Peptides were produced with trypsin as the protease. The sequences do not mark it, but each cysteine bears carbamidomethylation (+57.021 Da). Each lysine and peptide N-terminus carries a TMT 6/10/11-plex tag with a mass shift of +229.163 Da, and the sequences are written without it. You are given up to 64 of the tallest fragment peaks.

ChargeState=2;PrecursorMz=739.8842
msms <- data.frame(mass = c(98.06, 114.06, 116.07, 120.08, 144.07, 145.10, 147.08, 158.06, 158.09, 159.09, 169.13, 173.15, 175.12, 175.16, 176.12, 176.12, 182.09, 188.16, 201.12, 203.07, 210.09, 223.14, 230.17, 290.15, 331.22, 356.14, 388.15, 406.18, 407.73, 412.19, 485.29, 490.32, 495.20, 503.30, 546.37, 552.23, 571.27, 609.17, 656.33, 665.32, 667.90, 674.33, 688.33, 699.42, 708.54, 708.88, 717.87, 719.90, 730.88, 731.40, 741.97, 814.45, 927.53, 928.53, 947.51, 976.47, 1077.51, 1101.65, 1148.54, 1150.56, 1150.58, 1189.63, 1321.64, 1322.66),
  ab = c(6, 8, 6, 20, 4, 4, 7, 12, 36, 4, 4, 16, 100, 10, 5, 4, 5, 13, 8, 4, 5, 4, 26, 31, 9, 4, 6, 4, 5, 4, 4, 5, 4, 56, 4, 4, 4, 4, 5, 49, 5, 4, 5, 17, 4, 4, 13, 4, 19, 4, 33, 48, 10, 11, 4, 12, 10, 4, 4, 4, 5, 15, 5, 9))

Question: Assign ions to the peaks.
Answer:
120.08,imm(F)
158.09,y1-NH3
175.12,y1
230.17,intact tag
290.15,y2
331.22,b1
388.15,y3-NH3
485.29,b3-H2O
503.30,b3
552.23,y4
665.32,y5
699.42,b5
730.88,precursor-H2O²⁺
814.45,b6
927.53,b7
928.53,b7 iso1
976.47,y8
1077.51,y9
1148.54,y10
1189.63,b9

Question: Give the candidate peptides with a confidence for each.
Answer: TATPVDLFDDR
Estimated confidence: 0.99

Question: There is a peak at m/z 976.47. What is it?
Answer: The signal at m/z 976.47 is annotated y8: the last 8 residues (PVDLFDDR), charge 1+.

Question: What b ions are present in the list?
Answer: b1, b3, b5, b6, b7 and b9.

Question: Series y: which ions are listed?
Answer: y1, y2, y4, y5, y8, y9 and y10.

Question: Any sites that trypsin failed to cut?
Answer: No missed sites.